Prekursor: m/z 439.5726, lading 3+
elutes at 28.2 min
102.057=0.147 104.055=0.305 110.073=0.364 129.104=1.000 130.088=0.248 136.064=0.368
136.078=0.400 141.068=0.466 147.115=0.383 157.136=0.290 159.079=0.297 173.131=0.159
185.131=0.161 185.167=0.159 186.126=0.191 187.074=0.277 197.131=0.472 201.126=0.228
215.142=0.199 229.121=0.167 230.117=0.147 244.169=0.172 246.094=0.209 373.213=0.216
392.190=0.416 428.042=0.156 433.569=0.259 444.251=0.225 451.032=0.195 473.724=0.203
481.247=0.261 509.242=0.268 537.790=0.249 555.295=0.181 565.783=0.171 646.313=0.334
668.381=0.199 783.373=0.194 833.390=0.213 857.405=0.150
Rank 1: EILKYEEQHK (prob. 0.90)
Modifications: none
Elemental formula: C59H93N15O19
Error: +14.2 ppm
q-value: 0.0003
Neutral mass: 1315.696 Da
Stretches of unproven order: E1-I2, Y5-H9
Assigned peaks:
102.057 a_1
110.073 immonium H
130.088 y_1-17
136.078 immonium Y
147.115 y_1
215.142 a_2
433.569 precursor-18(3+)
481.247 y_7(2+)
537.790 y_8(2+)
833.390 y_6

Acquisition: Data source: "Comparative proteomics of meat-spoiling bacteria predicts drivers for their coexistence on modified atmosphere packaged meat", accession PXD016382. Sample details: material: bacterial cells; medium: meat simulation medium; time: exponential growth phase. Enzymatic digestion was performed using trypsin. Measured on Q Exactive HF-X (HCD).